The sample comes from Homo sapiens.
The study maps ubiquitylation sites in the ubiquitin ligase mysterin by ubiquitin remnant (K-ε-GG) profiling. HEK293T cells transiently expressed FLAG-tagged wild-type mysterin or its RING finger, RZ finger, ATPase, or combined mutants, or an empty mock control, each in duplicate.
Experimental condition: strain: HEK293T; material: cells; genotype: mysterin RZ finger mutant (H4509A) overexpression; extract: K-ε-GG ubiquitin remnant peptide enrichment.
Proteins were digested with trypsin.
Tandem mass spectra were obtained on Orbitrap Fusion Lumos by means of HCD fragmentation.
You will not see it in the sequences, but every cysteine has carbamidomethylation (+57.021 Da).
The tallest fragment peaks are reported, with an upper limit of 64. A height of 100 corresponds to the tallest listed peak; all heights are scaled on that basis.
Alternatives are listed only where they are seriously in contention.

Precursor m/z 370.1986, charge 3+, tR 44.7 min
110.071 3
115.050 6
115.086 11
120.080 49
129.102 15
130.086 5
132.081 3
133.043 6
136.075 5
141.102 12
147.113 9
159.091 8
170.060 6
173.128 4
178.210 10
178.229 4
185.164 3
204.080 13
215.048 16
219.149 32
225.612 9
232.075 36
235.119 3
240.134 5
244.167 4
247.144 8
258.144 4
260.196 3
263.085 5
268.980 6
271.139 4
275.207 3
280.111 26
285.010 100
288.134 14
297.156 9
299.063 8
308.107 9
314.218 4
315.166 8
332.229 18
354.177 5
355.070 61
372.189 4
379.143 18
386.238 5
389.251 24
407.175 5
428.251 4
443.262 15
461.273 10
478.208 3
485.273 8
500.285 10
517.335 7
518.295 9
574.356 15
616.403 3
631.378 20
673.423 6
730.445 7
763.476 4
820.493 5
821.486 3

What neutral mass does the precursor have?
Taking the proton mass 1.00728 off the m/z and then multiplying by 3 gives 1107.574 Da.

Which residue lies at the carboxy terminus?
Lysine, symbol K.

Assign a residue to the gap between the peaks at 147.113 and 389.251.
The residue matching the gap of 242.138 is lysine (K) with a diglycine remnant of ubiquitin, residue mass 242.138.

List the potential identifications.
ACFVLEK(gg)K
Est. probability: 99%

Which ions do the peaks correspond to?
120.080 -> imm(F) | 129.102 -> y1-H2O | 130.086 -> y1-NH3 | 133.043 -> imm(C(cam)) | 147.113 -> y1 | 204.080 -> a2 | 232.075 -> b2 | 379.143 -> b3 | 389.251 -> y2 | 407.175 -> int. CFV | 478.208 -> b4 | 485.273 -> int. LEK(gg) | 500.285 -> y3-H2O | 518.295 -> y3 | 631.378 -> y4 | 730.445 -> y5